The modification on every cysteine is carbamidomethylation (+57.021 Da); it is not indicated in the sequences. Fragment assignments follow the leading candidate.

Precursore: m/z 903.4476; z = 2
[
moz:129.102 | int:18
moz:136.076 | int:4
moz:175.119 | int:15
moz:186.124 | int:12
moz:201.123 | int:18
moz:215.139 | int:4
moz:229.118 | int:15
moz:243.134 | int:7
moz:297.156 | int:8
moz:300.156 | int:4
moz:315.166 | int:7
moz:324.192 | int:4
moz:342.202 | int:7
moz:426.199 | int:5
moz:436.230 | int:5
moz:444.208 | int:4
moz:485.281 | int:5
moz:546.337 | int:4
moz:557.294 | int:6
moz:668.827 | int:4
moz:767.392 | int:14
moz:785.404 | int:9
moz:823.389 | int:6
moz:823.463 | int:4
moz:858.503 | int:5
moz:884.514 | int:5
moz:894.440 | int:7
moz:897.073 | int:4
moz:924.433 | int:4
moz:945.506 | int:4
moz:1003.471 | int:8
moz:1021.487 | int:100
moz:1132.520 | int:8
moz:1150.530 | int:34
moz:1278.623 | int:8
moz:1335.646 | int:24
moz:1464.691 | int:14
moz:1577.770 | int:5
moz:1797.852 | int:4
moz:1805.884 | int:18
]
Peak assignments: 175.119 (y1 +R) | 436.230 (y3 +FN) | 823.389 (y6 +CNI) | 924.433 (y7 +T) | 1021.487 (y8 +P) | 1150.530 (y9 +E) | 1278.623 (y10 +K) | 1335.646 (y11 +G) | 1464.691 (y12 +E) | 1577.770 (y13 +L) | 229.118 (b2 +EV) | 342.202 (b3 +L) | 785.404 (b7) | 1003.471 (y8-H2O) | 1132.520 (y9-H2O) | 324.192 (b3-H2O) | 767.392 (b7-H2O) | 201.123 (a2) | 894.440 (precursor-H2O++) | 1805.884 (precursor) | 186.124 (int(GK)) | 215.139 (int(LE-CO)) | 243.134 (int(LE)) | 297.156 (int(EGK-H2O)) | 300.156 (int(LEG)) | 315.166 (int(EGK)) | 444.208 (int(EGKE))
Possible peptides: {"EVLEGKEPTCNIFNR": 0.99}
Modifications: only the fixed ones
Molecular formula: C77H124N22O26S
Error: +1.6 ppm
Intensity explained: 84%
Cleavages seen: 10 of 14
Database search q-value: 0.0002
Precursor neutral mass: 1804.881 Da
Order taken from the database: E1-V2, C10-I12, F13-N14

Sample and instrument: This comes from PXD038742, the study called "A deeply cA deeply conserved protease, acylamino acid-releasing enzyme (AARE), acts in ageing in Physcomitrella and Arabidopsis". The protease used was trypsin. Acquisition instrument: Q Exactive.